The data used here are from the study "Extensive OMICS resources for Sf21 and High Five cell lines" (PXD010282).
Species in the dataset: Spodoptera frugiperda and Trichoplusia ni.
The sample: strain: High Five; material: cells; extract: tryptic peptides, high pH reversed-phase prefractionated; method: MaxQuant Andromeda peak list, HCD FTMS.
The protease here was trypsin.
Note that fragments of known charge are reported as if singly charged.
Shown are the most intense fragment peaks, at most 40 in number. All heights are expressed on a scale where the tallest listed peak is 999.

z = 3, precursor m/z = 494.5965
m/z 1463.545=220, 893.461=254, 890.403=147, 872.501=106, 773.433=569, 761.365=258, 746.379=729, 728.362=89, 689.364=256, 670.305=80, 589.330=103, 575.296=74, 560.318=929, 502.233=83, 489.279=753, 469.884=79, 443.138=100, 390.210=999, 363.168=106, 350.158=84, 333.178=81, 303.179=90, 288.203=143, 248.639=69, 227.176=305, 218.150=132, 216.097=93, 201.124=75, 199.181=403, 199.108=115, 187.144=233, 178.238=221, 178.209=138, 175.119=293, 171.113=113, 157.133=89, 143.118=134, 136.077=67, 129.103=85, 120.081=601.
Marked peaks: 390.210 is y3, 560.318 is y5, 489.279 is y4, 746.379 is y7, 120.081 is F immonium, 199.181 is a2, 227.176 is b2, 175.119 is y1, 689.364 is y6, 893.461 is y8, 143.118 is int AV-CO, 171.113 is int AV, 363.168 is int FSQ, 589.330 is b5, 216.097 is int SQ, 303.179 is y2, 728.362 is y7-H2O
Potential peptides:
  ILFSQFGEAVSQR (99%)
PTMs: none | Elemental formula: C67H104N18O20 | Precursor error: +0.2 ppm | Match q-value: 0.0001 | Protein: Proteasome activator complex subunit 4B-like (LOC113498779, A0A7E5W289) | Observed mass: 1480.768 Da | Order not fixed by the main ion series: F3-Q5